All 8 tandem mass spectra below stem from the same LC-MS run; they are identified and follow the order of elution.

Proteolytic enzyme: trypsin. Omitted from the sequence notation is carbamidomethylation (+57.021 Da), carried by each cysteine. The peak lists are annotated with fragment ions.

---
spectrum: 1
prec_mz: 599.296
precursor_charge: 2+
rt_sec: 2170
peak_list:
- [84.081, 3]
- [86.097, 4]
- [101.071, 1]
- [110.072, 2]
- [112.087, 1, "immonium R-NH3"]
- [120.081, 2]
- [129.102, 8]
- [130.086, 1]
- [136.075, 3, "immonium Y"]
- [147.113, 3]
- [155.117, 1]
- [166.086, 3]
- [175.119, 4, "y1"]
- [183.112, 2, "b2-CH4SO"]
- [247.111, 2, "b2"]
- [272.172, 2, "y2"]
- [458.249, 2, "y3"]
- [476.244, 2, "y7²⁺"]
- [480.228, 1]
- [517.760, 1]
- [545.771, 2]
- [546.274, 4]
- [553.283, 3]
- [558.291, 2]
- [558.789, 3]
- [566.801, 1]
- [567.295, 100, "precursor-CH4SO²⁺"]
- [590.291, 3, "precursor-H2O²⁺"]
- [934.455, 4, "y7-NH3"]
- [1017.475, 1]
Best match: VM[+15.9949]SSYRWPR (prob. 90%)
Modified residues: oxidation on M2 | Precursor neutral mass: 1196.577 Da

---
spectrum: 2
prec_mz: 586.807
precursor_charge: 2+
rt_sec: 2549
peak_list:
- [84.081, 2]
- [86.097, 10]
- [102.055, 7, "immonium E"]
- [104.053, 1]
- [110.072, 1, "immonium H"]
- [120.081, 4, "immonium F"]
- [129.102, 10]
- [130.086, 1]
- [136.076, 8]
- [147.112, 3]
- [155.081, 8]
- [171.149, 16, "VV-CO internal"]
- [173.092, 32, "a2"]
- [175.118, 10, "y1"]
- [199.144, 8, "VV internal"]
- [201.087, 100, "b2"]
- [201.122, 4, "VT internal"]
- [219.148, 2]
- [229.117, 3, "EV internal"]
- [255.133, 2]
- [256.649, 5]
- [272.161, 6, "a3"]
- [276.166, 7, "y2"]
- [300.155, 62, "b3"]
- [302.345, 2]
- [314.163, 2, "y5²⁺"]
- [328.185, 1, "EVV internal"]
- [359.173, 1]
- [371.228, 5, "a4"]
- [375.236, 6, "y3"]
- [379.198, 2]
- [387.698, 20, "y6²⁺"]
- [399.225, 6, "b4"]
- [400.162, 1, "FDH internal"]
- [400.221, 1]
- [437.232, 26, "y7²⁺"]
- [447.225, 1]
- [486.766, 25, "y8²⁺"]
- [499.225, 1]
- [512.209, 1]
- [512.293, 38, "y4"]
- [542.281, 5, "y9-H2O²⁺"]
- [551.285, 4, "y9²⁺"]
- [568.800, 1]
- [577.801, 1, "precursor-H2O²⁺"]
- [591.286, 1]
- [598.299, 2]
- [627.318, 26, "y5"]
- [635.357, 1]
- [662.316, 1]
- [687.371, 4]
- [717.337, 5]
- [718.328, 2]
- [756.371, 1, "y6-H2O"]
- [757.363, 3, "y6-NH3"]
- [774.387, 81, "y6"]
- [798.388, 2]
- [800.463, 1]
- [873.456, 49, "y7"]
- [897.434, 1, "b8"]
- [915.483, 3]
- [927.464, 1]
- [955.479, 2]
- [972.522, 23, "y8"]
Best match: AEVVFDHVTR (prob. 99%)
Modified residues: none | Precursor neutral mass: 1171.599 Da

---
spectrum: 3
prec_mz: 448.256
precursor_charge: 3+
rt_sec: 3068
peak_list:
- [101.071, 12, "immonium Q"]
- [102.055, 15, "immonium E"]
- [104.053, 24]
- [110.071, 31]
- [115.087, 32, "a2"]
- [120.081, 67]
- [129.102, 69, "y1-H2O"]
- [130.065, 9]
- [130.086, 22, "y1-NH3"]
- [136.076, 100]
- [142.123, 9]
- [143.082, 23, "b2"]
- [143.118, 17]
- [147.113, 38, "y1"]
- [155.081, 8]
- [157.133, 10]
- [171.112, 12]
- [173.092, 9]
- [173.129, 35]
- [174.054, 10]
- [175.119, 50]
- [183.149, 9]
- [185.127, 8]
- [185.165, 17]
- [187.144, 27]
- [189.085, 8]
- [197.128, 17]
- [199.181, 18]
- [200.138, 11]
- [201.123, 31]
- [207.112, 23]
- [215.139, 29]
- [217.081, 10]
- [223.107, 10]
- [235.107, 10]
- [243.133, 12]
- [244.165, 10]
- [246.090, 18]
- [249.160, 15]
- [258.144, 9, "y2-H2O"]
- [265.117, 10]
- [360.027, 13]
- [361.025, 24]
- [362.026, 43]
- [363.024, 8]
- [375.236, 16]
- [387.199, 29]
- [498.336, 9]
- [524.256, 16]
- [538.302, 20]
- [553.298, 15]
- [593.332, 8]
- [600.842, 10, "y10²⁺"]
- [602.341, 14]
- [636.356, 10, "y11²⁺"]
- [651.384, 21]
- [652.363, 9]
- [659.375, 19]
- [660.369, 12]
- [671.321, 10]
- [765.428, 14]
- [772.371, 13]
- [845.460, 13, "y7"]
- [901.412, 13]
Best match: AAELLAQKLEEK (prob. 90%)
Modified residues: none | Precursor neutral mass: 1341.746 Da
Probably co-isolated: ITDIETFHPDR, charge 3, m/z 448.56; its peaks: 175.12 [y1], 215.14 [b2], 387.20 [y3], 524.26 [y4], 671.32 [y5], 772.37 [y6], 901.41 [y7]

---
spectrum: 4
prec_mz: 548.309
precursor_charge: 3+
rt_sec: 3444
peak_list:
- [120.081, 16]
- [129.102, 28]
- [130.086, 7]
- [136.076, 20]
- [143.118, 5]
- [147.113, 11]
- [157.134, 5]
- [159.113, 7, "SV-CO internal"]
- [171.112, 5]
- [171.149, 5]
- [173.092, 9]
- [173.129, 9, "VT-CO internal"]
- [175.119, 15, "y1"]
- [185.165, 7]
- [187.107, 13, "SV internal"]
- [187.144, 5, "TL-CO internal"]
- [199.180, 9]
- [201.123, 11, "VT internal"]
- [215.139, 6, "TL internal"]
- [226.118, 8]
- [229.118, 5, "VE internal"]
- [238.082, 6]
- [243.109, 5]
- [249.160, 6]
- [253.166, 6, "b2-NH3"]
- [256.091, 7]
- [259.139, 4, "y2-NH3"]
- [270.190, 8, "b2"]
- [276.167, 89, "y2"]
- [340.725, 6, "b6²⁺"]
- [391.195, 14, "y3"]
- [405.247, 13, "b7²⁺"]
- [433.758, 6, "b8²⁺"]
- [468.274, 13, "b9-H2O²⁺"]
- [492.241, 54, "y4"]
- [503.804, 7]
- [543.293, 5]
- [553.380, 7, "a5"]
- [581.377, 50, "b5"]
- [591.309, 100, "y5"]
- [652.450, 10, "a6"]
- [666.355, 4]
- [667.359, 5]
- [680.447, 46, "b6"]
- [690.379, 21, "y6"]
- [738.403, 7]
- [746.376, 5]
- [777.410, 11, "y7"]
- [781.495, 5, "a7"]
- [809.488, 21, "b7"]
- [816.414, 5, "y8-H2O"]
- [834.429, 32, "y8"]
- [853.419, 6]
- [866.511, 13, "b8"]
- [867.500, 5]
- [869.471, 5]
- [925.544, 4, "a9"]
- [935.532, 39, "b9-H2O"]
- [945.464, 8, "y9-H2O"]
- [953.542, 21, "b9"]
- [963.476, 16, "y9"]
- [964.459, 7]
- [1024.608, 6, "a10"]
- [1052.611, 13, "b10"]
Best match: IRPTLVEGSVVTDTR (prob. 99%)
Modified residues: none | Precursor neutral mass: 1641.905 Da

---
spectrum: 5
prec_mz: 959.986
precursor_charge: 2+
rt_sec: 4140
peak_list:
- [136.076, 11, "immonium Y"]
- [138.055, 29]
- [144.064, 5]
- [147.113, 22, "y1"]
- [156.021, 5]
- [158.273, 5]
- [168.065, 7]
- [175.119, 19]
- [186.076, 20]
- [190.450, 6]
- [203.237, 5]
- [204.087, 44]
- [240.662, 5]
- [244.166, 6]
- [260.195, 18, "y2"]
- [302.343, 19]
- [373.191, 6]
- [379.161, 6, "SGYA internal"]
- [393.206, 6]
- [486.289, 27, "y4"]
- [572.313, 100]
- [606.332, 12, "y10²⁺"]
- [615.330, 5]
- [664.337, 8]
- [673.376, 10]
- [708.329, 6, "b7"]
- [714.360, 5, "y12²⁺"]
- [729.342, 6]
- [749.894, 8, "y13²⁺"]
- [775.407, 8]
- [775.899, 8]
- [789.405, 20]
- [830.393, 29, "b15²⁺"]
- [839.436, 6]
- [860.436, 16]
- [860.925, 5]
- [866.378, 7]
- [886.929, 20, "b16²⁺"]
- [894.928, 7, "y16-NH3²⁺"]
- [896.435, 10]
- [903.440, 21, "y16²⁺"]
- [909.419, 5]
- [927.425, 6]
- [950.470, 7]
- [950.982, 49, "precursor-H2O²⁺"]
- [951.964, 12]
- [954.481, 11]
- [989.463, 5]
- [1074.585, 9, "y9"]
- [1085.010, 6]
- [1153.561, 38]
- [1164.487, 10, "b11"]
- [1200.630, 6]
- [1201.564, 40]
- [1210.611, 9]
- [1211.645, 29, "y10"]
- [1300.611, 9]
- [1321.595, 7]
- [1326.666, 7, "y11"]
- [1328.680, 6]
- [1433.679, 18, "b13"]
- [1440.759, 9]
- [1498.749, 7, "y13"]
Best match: ISGYATDHGFDRIPELK (prob. 99%)
Modified residues: none | Precursor neutral mass: 1917.957 Da

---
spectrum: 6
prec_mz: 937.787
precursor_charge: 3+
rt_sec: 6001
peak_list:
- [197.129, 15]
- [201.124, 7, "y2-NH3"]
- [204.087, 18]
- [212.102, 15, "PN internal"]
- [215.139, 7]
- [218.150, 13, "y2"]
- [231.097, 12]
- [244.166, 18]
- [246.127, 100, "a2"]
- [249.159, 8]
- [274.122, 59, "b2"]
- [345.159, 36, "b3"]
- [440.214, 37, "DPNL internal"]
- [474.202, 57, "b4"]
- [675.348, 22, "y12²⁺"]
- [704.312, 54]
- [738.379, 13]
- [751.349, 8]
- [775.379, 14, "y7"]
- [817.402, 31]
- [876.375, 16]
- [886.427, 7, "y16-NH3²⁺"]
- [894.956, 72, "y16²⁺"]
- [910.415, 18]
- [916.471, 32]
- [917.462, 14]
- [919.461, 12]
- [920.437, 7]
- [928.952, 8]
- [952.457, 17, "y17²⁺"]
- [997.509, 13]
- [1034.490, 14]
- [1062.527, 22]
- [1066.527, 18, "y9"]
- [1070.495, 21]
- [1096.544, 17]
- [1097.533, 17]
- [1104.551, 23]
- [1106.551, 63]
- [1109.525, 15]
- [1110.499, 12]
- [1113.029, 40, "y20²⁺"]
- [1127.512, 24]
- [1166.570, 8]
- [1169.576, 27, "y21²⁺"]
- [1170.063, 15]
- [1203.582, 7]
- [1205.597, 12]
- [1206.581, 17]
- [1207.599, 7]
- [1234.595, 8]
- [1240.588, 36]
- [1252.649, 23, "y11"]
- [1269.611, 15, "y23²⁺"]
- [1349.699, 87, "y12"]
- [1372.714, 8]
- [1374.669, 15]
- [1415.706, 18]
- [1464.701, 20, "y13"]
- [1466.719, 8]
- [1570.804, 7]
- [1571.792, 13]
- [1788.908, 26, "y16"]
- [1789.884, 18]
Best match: CIAEIGTYDPNLDPSVYKIDEEAAK (prob. 99%)
Modified residues: only the fixed ones | Precursor neutral mass: 2810.339 Da

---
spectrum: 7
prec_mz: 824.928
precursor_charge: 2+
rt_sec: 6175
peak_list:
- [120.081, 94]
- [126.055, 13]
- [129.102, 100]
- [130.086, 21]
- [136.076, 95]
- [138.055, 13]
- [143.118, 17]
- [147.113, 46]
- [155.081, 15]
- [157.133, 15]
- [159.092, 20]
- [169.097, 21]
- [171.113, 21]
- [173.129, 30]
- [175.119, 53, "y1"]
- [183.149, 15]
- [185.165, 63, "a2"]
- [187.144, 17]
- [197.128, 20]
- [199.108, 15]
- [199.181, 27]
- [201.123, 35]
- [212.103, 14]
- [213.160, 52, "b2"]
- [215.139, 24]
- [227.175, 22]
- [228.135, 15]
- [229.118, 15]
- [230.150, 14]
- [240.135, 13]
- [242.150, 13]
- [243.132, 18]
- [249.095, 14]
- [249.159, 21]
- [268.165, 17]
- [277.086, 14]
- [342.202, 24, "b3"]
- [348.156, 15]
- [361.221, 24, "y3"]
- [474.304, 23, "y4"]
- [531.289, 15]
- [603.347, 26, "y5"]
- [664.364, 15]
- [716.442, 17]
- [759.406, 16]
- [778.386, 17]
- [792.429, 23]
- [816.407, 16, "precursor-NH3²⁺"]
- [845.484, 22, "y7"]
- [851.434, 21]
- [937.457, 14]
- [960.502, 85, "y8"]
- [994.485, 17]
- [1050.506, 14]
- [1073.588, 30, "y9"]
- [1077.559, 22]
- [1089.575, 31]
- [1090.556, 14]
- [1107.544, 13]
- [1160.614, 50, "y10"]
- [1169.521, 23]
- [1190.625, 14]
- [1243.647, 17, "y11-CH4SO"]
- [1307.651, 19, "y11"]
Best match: VLEM[+15.9949]SIDELELSVR (prob. 99%)
Modified residues: oxidation on M4 | Precursor neutral mass: 1647.841 Da

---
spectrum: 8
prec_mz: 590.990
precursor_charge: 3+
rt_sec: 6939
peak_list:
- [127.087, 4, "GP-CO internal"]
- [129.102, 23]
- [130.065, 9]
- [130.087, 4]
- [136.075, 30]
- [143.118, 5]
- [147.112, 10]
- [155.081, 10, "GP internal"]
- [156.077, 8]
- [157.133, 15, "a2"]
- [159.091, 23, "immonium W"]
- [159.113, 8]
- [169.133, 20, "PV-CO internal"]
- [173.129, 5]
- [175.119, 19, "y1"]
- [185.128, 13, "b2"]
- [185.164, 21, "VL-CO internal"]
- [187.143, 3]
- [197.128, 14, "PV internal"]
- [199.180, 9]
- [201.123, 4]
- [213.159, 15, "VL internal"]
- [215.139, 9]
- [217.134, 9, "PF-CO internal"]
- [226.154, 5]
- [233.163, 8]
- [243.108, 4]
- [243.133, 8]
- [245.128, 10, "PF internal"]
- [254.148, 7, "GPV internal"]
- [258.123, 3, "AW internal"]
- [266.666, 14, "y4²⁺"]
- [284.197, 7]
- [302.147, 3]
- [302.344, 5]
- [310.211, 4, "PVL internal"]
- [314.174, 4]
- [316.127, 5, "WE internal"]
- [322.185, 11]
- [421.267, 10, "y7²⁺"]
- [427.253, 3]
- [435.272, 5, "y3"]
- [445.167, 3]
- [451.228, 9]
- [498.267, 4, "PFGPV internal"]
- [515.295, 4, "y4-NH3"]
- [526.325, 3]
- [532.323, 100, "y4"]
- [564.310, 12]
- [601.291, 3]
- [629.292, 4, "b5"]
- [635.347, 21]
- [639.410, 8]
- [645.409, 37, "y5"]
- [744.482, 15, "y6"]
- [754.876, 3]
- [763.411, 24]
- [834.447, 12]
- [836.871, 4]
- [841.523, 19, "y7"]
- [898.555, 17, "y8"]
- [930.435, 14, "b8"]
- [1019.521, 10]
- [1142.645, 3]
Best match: LAWEEPFGPVLPFIR (prob. 99%)
Modified residues: none | Precursor neutral mass: 1769.948 Da